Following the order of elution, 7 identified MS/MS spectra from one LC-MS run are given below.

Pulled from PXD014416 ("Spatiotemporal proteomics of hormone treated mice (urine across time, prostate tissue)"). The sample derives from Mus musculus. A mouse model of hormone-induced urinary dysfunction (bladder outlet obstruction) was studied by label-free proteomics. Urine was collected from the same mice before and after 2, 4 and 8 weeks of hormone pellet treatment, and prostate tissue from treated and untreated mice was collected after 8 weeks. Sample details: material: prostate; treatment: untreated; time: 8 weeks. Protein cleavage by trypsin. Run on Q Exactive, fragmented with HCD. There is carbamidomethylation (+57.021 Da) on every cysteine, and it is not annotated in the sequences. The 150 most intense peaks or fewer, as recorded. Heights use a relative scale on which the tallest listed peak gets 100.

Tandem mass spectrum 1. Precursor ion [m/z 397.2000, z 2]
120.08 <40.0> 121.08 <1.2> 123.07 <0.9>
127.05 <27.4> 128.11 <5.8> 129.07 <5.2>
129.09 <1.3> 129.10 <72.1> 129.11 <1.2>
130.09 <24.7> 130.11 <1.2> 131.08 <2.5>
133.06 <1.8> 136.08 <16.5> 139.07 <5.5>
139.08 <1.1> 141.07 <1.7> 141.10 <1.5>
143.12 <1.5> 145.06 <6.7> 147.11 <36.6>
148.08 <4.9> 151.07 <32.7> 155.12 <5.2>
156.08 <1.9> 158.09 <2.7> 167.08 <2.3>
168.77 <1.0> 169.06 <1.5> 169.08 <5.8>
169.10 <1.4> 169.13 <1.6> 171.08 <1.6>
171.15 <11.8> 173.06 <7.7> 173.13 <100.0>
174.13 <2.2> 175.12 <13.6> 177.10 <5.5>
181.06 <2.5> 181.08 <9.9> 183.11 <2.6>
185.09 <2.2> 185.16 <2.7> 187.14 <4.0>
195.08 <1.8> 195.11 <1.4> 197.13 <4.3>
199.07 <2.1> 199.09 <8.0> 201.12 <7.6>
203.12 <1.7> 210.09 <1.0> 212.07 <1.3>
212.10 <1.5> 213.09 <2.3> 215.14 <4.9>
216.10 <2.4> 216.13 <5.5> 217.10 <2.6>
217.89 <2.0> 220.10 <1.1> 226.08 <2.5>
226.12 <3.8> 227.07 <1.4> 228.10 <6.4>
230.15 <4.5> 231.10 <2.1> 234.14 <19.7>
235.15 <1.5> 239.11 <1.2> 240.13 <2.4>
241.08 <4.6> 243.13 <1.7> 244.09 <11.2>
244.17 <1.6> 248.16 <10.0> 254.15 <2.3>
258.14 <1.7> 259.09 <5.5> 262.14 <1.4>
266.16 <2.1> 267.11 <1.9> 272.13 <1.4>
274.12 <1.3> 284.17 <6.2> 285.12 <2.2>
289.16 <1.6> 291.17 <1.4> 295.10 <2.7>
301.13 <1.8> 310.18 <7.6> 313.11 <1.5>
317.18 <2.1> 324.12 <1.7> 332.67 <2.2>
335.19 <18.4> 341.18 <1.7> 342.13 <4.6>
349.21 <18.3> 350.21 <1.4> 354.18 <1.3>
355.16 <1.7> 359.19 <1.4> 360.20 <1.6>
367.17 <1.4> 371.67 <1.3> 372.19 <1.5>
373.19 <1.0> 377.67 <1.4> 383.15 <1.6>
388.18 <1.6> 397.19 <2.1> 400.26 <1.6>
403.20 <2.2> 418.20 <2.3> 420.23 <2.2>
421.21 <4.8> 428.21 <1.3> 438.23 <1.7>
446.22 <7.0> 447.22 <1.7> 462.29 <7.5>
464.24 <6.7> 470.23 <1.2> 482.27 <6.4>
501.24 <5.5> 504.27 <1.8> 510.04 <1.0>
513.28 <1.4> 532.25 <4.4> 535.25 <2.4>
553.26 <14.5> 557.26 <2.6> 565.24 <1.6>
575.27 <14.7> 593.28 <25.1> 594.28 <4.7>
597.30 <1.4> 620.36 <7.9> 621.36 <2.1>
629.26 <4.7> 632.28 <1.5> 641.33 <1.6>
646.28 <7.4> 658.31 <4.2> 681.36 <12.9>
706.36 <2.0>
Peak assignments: 147.11 [y1 +K] | 234.14 [y2 +S] | 335.19 [y3 +T] | 464.24 [y4 +E] | 593.28 [y5 +E] | 706.36 [y6 +L] | 201.12 [b2 +SL] | 129.10 [y1-H2O] | 130.09 [y1-NH3] | 216.13 [y2-H2O] | 317.18 [y3-H2O] | 446.22 [y4-H2O] | 575.27 [y5-H2O] | 183.11 [b2-H2O] | 173.13 [a2] | 130.11 [y1-H2O isotope] | 174.13 [a2 isotope] | 235.15 [y2 isotope] | 447.22 [y4-H2O isotope] | 594.28 [y5 isotope]
Possible peptides:
1. SLEETSK: confident
Explained intensity: 40%
Probable co-eluting peptide: ISGYNIK/2 at m/z 397.72, with 258.14 [b3] | 421.21 [b4] | 535.25 [b5] | 681.36 [y6]

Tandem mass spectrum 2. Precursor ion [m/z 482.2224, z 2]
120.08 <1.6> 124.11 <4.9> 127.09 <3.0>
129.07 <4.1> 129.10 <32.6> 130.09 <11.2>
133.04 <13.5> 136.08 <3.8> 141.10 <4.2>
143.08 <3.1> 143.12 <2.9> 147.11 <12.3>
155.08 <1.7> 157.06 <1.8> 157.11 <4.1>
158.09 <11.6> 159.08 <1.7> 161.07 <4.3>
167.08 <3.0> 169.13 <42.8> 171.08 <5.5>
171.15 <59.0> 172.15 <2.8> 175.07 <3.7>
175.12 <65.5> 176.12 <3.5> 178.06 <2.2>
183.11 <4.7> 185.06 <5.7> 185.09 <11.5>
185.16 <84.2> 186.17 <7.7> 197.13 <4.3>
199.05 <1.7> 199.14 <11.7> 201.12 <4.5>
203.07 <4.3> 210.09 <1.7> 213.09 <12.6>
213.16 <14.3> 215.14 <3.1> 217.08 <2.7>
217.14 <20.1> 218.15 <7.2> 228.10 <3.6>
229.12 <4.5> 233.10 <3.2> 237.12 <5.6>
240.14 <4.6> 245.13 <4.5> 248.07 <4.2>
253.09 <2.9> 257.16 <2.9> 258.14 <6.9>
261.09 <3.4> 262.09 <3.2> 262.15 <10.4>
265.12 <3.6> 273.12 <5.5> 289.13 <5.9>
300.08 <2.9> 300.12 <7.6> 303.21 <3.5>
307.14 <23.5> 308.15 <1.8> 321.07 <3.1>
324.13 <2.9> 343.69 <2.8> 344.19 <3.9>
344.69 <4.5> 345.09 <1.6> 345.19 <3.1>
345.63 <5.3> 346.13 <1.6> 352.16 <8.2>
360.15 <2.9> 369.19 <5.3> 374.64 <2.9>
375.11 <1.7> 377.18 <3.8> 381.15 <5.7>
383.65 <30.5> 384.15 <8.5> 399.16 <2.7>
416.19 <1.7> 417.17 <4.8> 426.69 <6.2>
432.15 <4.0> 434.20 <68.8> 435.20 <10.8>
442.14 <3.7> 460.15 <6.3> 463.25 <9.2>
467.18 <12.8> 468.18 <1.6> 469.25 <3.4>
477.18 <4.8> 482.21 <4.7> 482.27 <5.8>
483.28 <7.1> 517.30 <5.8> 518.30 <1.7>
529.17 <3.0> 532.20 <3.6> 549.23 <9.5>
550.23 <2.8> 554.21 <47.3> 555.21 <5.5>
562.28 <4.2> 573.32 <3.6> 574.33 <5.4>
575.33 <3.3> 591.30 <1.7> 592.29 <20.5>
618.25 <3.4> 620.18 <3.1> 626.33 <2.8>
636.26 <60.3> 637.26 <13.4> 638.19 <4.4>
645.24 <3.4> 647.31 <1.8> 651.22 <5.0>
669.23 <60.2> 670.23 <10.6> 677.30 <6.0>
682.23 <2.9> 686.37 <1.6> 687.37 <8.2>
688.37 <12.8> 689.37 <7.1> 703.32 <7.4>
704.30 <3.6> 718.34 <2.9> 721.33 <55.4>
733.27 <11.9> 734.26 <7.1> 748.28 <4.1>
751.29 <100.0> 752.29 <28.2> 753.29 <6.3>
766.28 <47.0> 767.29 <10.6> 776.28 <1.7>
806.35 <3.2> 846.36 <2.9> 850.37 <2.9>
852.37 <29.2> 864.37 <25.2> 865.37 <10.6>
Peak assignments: 175.12 [y1 +R] | 377.18 [y3 +SD] | 434.20 [y4 +G] | 549.23 [y5 +D] | 636.26 [y6 +S] | 751.29 [y7 +D] | 864.37 [y8 +L] | 213.16 [b2 +VL] | 157.11 [y1-H2O] | 158.09 [y1-NH3] | 273.12 [y2-NH3] | 360.15 [y3-NH3] | 416.19 [y4-H2O] | 417.17 [y4-NH3] | 532.20 [y5-NH3] | 618.25 [y6-H2O] | 733.27 [y7-H2O] | 734.26 [y7-NH3] | 846.36 [y8-H2O] | 185.16 [a2] | 375.11 [internal DSDG] | 176.12 [y1 isotope] | 186.17 [a2 isotope] | 435.20 [y4 isotope] | 550.23 [y5 isotope] | 637.26 [y6 isotope] | 752.29 [y7 isotope] | 753.29 [y7 2nd isotope] | 865.37 [y8 isotope]
Possible peptides:
1. VLDSDGSDR: confident
Explained intensity: 37%

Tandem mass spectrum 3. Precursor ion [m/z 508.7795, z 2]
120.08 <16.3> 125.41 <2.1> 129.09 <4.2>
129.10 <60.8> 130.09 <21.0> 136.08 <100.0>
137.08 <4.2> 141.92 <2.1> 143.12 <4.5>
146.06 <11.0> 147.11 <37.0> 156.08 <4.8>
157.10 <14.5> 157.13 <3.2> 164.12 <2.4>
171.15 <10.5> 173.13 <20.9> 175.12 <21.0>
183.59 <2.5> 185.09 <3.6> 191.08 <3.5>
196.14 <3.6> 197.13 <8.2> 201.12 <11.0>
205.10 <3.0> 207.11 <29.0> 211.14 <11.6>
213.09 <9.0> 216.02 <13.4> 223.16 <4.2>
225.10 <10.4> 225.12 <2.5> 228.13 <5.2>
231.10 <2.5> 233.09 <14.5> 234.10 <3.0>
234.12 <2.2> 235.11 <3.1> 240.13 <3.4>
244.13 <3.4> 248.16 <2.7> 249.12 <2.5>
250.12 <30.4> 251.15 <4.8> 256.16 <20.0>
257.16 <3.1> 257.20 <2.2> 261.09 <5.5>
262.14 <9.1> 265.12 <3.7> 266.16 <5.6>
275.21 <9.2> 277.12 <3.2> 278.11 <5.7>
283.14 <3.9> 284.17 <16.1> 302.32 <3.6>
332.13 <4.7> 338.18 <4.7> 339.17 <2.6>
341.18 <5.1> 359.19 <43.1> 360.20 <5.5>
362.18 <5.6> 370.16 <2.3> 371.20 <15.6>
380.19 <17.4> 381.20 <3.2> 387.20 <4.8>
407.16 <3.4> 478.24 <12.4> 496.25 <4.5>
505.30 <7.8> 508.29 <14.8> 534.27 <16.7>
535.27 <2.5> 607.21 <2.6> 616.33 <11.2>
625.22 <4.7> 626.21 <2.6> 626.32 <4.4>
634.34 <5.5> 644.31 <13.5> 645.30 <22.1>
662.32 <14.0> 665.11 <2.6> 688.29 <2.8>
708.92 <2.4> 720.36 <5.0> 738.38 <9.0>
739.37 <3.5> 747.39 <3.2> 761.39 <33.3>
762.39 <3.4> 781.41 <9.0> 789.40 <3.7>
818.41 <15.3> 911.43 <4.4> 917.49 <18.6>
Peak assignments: 147.11 [y1 +K] | 284.17 [y2 +H] | 371.20 [y3 +S] | 534.27 [y4 +Y] | 662.32 [y5 +Q] | 761.39 [y6 +V] | 917.49 [y8 +GV] | 157.10 [b2 +VG] | 256.16 [b3 +V] | 130.09 [y1-NH3] | 266.16 [y2-H2O] | 644.31 [y5-H2O] | 645.30 [y5-NH3] | 129.10 [a2] | 225.10 [internal SH] | 228.13 [internal VQ] | 136.08 [imm. Y] | 137.08 [imm. Y isotope] | 535.27 [y4 isotope] | 762.39 [y6 isotope]
Possible peptides:
1. VGVVQYSHK: confident
Explained intensity: 44%
Probable co-eluting peptide: NYELHPDK/2 at m/z 508.24, with 262.14 [y2] | 278.11 [b2] | 359.19 [y3] | 407.16 [b3] | 496.25 [y4] | 738.38 [y6]

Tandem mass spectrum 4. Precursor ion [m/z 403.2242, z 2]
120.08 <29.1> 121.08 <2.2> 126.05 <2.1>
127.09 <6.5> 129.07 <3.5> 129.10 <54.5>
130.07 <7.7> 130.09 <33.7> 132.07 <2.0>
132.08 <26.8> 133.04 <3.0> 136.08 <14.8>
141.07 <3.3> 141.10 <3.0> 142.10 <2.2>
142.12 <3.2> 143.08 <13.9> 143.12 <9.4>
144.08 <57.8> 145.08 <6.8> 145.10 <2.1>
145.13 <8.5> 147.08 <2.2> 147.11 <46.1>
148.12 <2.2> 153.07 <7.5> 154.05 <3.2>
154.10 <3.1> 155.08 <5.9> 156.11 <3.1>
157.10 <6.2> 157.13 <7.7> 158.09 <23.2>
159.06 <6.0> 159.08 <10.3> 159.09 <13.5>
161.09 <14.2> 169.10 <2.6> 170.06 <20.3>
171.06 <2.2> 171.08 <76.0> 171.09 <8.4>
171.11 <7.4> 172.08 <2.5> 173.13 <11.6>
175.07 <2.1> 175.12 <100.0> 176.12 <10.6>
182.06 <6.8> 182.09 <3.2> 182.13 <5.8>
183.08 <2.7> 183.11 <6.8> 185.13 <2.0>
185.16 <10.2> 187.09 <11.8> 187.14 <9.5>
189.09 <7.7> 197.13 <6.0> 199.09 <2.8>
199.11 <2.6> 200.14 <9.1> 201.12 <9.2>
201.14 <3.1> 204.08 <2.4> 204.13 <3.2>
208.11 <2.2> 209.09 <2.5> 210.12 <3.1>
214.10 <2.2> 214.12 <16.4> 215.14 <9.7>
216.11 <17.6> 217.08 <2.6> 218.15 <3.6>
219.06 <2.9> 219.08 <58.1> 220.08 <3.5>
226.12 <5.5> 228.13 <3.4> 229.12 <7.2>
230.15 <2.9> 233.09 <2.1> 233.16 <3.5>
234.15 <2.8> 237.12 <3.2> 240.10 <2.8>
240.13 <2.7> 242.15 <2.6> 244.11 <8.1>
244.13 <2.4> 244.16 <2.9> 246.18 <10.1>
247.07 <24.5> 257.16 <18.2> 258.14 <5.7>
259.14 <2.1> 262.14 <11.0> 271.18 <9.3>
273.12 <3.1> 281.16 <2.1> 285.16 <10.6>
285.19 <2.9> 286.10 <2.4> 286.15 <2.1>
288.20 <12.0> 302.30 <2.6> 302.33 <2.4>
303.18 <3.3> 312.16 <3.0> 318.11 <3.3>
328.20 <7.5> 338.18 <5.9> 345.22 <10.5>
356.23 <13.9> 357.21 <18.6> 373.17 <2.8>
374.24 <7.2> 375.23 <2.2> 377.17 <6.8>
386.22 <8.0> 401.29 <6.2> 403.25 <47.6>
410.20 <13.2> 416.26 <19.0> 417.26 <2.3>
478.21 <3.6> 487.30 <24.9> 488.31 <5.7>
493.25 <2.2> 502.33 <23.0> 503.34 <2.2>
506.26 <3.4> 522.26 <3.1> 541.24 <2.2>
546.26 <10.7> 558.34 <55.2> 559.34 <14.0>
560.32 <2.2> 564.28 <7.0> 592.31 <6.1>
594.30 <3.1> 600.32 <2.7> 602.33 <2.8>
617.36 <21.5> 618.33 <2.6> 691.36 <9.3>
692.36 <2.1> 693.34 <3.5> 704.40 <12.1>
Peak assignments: 175.12 [y1 +R] | 288.20 [y2 +I] | 401.29 [y3 +I] | 502.33 [y4 +T] | 617.36 [y5 +D] | 704.40 [y6 +S] | 189.09 [b2 +TS] | 158.09 [y1-NH3] | 271.18 [y2-NH3] | 171.08 [b2-H2O] | 286.10 [b3-H2O] | 161.09 [a2] | 172.08 [b2-H2O isotope] | 176.12 [y1 isotope] | 503.34 [y4 isotope]
Possible peptides:
1. TSDTIIR: confident
Explained intensity: 21%

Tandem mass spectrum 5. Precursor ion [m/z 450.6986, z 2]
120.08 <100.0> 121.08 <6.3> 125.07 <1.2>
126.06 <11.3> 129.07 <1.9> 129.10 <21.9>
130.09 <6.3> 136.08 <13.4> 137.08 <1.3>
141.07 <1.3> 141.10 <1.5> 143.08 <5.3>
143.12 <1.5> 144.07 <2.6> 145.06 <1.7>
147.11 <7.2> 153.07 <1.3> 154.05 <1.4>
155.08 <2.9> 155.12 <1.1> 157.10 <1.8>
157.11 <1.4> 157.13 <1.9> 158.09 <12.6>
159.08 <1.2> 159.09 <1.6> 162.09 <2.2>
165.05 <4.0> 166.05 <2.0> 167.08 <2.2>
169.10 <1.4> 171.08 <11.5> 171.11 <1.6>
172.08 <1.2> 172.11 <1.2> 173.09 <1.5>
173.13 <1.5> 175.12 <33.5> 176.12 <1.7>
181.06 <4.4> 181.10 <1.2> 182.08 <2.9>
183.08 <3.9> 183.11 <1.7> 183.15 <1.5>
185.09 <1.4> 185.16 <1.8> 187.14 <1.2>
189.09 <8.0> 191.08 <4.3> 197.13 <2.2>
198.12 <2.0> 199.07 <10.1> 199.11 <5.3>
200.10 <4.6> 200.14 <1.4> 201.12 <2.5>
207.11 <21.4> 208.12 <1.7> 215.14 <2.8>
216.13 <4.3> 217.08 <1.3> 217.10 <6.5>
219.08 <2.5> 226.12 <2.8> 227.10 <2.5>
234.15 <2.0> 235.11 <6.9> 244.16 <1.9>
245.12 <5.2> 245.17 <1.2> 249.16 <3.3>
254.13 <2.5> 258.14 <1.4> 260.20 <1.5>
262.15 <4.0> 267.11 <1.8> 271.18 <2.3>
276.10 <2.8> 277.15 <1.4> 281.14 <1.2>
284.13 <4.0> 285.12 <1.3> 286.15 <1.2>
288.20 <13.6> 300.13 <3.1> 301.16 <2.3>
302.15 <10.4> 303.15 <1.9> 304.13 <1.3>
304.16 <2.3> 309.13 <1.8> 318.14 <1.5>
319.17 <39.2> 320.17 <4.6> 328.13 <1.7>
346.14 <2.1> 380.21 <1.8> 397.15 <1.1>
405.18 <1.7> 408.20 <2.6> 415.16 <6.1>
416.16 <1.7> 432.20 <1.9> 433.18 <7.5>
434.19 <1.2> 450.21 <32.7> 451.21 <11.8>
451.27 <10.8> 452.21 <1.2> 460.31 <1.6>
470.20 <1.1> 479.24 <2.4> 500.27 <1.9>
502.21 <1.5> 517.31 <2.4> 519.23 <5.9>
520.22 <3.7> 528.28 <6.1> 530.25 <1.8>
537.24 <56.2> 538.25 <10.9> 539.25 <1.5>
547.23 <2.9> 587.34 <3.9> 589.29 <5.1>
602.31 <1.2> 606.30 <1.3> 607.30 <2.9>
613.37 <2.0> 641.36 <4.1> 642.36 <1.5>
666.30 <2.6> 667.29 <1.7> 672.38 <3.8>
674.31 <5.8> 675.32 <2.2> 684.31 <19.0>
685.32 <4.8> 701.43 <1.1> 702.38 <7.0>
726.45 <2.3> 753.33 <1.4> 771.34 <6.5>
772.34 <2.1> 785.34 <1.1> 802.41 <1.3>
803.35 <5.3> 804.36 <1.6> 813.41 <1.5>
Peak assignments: 175.12 [y1 +R] | 262.15 [y2 +S] | 319.17 [y3 +G] | 537.24 [y5 +SM] | 684.31 [y6 +F] | 771.34 [y7 +S] | 217.08 [b2 +ES] | 157.11 [y1-H2O] | 158.09 [y1-NH3] | 245.12 [y2-NH3] | 301.16 [y3-H2O] | 302.15 [y3-NH3] | 432.20 [y4-H2O] | 217.10 [y4-NH3 2+] | 519.23 [y5-H2O] | 520.22 [y5-NH3] | 666.30 [y6-H2O] | 667.29 [y6-NH3] | 753.33 [y7-H2O] | 199.07 [b2-H2O] | 346.14 [b3-H2O] | 189.09 [a2] | 145.06 [internal GS] | 191.08 [internal SM-CO] | 207.11 [internal SF-CO] | 219.08 [internal SM] | 235.11 [internal SF] | 276.10 [internal SMG] | 120.08 [imm. F] | 121.08 [imm. F isotope] | 176.12 [y1 isotope] | 208.12 [internal SF-CO isotope] | 303.15 [y3-NH3 isotope] | 320.17 [y3 isotope] | 538.25 [y5 isotope] | 539.25 [y5 2nd isotope] | 685.32 [y6 isotope] | 772.34 [y7 isotope]
Possible peptides:
1. ESFSMGSR: confident
Explained intensity: 52%

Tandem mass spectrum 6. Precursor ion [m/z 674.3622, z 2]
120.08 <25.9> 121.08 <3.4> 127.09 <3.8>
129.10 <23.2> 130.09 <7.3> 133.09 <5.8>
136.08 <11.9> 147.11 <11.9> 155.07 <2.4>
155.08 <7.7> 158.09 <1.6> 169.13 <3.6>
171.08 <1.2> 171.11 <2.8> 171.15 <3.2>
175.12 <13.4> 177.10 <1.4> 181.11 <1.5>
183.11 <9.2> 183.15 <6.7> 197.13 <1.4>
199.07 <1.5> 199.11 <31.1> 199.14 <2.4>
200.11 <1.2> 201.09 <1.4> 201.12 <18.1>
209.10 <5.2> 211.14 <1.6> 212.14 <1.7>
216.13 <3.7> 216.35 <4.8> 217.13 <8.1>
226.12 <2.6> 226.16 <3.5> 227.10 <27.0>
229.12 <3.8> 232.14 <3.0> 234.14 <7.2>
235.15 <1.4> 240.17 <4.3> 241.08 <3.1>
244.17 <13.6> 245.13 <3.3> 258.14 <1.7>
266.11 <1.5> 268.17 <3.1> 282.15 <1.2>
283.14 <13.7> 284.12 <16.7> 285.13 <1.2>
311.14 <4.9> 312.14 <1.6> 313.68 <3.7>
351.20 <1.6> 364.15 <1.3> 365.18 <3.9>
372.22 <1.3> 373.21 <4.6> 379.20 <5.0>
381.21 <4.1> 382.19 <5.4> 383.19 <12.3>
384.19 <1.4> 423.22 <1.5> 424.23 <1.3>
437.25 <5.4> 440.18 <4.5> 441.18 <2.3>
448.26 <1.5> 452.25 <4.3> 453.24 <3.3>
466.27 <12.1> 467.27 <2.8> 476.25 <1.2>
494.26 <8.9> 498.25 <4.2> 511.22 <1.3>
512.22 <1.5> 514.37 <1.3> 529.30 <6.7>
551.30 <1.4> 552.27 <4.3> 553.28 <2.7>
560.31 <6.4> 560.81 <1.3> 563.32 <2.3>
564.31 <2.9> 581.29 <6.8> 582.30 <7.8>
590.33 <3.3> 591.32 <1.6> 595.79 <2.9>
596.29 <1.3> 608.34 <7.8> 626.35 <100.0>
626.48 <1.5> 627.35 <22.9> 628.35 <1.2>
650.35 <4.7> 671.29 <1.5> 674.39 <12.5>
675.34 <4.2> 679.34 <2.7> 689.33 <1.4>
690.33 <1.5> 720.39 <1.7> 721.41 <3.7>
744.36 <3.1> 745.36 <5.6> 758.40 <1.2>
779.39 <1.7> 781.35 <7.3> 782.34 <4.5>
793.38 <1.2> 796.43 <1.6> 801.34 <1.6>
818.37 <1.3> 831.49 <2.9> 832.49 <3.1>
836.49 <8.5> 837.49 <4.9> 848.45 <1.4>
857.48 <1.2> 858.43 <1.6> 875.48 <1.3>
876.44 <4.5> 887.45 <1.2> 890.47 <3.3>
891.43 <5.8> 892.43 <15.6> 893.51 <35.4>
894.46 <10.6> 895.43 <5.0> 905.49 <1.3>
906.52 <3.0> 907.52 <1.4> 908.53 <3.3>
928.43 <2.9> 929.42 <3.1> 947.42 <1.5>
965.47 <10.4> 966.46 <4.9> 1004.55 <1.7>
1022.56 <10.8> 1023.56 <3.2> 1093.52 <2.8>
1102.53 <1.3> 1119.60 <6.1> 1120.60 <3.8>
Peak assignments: 147.11 [y1 +K] | 244.17 [y2 +P] | 529.30 [y5 +PST] | 626.35 [y6 +P] | 313.68 [y6 2+] | 836.49 [y8 +PI] | 893.51 [y9 +G] | 1022.56 [y10 +E] | 1119.60 [y11 +P] | 560.31 [y11 2+] | 229.12 [b2 +EV] | 129.10 [y1-H2O] | 130.09 [y1-NH3] | 226.16 [y2-H2O] | 608.34 [y6-H2O] | 1004.55 [y10-H2O] | 551.30 [y11-H2O 2+] | 201.12 [a2] | 268.17 [internal GPI] | 282.15 [internal PPS] | 383.19 [internal VPEG] | 494.26 [internal PEGPI] | 560.81 [y11 2+ isotope] | 627.35 [y6 isotope] | 628.35 [y6 2nd isotope] | 837.49 [y8 isotope] | 1023.56 [y10 isotope] | 1120.60 [y11 isotope]
Possible peptides:
1. EVPEGPIPPSTPK: confident
Explained intensity: 38%

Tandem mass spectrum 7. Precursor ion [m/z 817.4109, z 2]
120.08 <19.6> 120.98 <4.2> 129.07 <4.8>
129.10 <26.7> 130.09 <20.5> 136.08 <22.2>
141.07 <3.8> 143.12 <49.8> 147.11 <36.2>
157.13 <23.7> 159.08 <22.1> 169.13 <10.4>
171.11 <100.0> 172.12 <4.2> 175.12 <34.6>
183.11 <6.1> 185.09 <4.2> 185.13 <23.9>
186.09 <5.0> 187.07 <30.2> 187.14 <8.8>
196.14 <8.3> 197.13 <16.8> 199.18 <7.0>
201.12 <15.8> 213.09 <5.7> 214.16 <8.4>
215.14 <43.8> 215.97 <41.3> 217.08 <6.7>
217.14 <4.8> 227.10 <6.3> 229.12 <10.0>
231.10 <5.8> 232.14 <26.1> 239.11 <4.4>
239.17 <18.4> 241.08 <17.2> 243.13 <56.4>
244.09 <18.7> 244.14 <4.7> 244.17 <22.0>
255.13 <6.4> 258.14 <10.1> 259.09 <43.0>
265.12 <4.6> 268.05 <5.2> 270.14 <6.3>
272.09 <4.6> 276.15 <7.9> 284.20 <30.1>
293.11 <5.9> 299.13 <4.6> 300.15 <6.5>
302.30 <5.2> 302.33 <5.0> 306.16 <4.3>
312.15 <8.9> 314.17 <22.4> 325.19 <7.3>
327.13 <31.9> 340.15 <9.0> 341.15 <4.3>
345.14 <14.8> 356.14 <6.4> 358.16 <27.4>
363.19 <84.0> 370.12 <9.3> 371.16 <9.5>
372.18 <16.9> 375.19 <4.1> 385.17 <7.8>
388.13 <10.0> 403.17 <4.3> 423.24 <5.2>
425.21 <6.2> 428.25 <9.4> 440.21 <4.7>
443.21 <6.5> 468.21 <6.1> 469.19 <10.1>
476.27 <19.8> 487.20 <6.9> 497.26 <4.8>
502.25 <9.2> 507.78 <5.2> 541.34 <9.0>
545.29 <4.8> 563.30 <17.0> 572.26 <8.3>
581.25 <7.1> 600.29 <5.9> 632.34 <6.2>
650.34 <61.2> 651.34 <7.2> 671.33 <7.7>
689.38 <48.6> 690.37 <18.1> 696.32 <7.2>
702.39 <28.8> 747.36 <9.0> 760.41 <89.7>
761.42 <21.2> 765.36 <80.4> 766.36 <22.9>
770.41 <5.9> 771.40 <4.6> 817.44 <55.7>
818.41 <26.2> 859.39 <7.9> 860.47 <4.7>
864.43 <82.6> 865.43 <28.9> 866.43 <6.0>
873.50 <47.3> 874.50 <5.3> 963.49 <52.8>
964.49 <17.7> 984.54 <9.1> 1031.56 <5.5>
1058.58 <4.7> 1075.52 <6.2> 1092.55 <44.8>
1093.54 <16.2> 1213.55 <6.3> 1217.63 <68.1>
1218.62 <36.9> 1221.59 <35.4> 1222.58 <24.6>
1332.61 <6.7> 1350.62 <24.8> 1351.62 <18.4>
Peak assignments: 147.11 [y1 +K] | 276.15 [y2 +E] | 363.19 [y3 +S] | 476.27 [y4 +I] | 563.30 [y5 +S] | 650.34 [y6 +S] | 765.36 [y7 +D] | 864.43 [y8 +V] | 963.49 [y9 +V] | 1092.55 [y10 +E] | 1221.59 [y11 +E] | 1350.62 [y12 +E] | 171.11 [b2 +VA] | 284.20 [b3 +L] | 671.33 [b6 +EEE] | 770.41 [b7 +V] | 129.10 [y1-H2O] | 130.09 [y1-NH3] | 258.14 [y2-H2O] | 545.29 [y5-H2O] | 747.36 [y7-H2O] | 1075.52 [y10-NH3] | 1332.61 [y12-H2O] | 143.12 [a2] | 314.17 [internal ALE] | 340.15 [internal EEV-H2O] | 358.16 [internal EEV] | 370.12 [internal EEE-H2O] | 372.18 [internal LEE] | 375.19 [internal SSIS] | 388.13 [internal EEE] | 443.21 [internal ALEE] | 487.20 [internal EEEV] | 172.12 [b2 isotope] | 651.34 [y6 isotope] | 766.36 [y7 isotope] | 964.49 [y9 isotope] | 1222.58 [y11 isotope]
Possible peptides:
1. VALEEEVVDSSISEK: confident
Explained intensity: 41%